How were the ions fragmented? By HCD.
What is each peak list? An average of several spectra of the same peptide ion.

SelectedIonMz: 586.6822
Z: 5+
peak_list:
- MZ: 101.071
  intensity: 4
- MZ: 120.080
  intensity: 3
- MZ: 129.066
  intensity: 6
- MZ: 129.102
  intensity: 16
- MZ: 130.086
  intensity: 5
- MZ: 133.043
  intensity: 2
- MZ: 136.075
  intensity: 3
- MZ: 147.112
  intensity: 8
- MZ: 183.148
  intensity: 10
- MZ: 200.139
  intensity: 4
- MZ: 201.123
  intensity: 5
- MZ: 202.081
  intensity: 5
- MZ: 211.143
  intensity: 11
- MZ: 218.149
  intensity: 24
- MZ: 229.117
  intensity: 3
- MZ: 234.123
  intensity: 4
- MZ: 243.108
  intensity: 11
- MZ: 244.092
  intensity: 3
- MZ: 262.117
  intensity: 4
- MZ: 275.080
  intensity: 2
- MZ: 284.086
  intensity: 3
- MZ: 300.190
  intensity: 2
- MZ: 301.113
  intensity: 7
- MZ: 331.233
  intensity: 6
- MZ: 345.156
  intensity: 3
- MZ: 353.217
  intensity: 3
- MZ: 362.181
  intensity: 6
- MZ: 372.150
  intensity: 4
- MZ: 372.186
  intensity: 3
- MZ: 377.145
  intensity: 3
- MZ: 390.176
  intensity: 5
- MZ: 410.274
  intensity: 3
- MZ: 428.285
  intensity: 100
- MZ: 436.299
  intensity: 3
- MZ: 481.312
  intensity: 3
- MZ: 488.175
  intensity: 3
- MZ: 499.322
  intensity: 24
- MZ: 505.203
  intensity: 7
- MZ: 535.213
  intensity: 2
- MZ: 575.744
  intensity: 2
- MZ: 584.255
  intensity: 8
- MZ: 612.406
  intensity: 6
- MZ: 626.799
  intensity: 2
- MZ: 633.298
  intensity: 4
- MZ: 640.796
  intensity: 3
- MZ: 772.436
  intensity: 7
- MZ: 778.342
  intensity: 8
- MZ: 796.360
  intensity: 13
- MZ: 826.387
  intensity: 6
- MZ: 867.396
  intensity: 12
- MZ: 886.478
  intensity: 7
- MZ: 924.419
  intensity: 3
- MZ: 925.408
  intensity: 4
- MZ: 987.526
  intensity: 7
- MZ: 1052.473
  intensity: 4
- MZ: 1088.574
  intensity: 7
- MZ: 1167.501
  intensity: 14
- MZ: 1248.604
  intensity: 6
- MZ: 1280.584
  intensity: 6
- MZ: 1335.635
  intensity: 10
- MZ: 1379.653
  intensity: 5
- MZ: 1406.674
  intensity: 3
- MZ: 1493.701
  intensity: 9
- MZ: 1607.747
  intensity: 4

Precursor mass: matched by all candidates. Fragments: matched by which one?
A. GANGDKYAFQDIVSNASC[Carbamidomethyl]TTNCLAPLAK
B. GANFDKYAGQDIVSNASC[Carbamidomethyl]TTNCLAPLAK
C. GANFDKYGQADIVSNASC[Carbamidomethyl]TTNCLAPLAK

Choose B, GANFDKYAGQDIVSNASC[Carbamidomethyl]TTNCLAPLAK.

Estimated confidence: high
Matched peaks: 101.071 a2, 120.080 immonium F, 129.066 b2, 129.102 y1-H2O, 130.086 y1-NH3, 133.043 immonium C(cam), 136.075 immonium Y, 147.112 y1, 183.148 internal PL-CO, 200.139 y2-H2O, 201.123 y2-NH3, 202.081 internal SN, 211.143 internal PL, 218.149 y2, 229.117 internal DI, 234.123 internal NF-CO, 243.108 b3, 244.092 internal QD, 262.117 internal NF, 300.190 internal IVS, 301.113 internal GQD, 331.233 y3, 353.217 internal APLA, 362.181 a4, 372.150 internal AGQD, 372.186 internal VSNA, 377.145 internal NFD, 390.176 b4, 410.274 y4-H2O, 428.285 y4, 488.175 b5-NH3, 499.322 y5, 505.203 b5, 575.744 b11-NH3++, 584.255 b11++, 612.406 y6, 633.298 b6, 640.796 b12++, 778.342 b7-H2O, 796.360 b7, 826.387 b16++, 867.396 b8, 924.419 b9, 925.408 b9 iso1, 1052.473 b10, 1167.501 b11, 1280.584 b12, 1335.635 y25-NH3++, 1379.653 b13